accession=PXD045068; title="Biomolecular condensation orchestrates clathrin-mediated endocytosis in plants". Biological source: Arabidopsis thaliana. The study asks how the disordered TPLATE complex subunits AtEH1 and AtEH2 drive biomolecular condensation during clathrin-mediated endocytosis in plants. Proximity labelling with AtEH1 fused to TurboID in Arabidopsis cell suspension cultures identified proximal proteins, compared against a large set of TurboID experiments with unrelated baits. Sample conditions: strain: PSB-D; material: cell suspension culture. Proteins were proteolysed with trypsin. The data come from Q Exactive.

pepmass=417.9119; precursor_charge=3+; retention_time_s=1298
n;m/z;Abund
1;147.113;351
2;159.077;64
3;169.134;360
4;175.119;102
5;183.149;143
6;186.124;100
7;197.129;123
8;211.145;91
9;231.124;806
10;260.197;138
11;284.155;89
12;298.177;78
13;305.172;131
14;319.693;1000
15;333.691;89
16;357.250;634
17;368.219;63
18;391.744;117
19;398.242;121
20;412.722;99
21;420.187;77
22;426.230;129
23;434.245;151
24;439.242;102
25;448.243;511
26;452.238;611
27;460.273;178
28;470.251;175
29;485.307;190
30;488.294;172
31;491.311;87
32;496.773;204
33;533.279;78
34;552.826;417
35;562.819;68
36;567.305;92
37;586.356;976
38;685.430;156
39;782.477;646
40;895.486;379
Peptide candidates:
1. FGKHPVTGAPLK, firm
Mods: none
Formula: C59H94N16O14
Precursor error: +0.3 ppm
Explained intensity: 70%
Backbone bonds with an ion: 10 of 11
Order not shown by the fragments: G2-K3
Ions assigned: y(1) = 147.11, internal-TG = 159.08, internal-PV-CO = 169.13, internal-PL-CO = 183.15, internal-GK = 186.12, internal-PV = 197.13, internal-PL = 211.15, y(2) = 260.20, b(5)++ = 284.16, internal-PVT = 298.18, b(6)++ = 333.69, y(3) = 357.25, y(8)++ = 391.74, b(8)++ = 412.72, b(9)-H2O++ = 439.24, b(9)++ = 448.24, b(4)-H2O = 452.24, y(9)++ = 460.27, b(4) = 470.25, y(5) = 485.31, b(10)++ = 496.77, y(11)++ = 552.83, b(5) = 567.31, y(6) = 586.36, y(7) = 685.43, y(8) = 782.48, b(9) = 895.49